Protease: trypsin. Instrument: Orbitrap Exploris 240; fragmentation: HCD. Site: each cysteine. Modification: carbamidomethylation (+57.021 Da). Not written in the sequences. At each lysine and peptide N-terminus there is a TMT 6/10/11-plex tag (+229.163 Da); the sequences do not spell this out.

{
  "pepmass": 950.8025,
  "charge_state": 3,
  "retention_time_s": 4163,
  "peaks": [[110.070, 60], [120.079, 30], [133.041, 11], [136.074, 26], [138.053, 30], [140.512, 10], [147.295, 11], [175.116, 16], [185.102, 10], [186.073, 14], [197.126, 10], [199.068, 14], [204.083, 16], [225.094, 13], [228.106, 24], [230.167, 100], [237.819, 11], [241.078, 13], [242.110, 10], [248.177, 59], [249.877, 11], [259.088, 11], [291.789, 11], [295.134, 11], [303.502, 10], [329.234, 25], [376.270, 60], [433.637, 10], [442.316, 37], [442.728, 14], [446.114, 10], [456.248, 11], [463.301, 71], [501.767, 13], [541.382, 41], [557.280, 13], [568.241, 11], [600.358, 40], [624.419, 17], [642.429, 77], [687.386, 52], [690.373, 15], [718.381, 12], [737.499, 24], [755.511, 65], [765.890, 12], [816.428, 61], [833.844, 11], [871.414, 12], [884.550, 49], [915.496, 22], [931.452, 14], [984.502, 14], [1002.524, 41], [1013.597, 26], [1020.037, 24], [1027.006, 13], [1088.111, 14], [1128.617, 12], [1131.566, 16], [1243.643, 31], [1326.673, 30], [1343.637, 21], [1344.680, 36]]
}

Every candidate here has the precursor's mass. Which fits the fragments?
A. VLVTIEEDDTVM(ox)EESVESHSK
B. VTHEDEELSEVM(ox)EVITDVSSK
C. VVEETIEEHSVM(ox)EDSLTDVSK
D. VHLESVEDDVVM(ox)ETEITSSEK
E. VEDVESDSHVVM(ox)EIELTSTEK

Answer A: VLVTIEEDDTVM(ox)EESVESHSK. Ion matches (b and y): 18 for A, 3 for B, 3 for C, 2 for D and 2 for E.

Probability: 99%
Interpreted peaks:
376.270: y_1 +K
463.301: y_2 +S
600.358: y_3 +H
687.386: y_4 +S
816.428: y_5 +E
915.496: y_6 +V
1002.524: y_7 +S
501.767: y_7(2+)
1131.566: y_8 +E
329.234: b_1 +V
442.316: b_2 +L
541.382: b_3 +V
642.429: b_4 +T
755.511: b_5 +I
884.550: b_6 +E
1013.597: b_7 +E
1128.617: b_8 +D
1243.643: b_9 +D
1344.680: b_10 +T
557.280: y_8-H2O(2+)
1343.637: y_10-CH4SO
624.419: b_4-H2O
737.499: b_5-H2O
1326.673: b_10-H2O
225.094: internal SH
241.078: internal EE-H2O
259.088: internal EE
110.070: immonium H
230.167: intact tag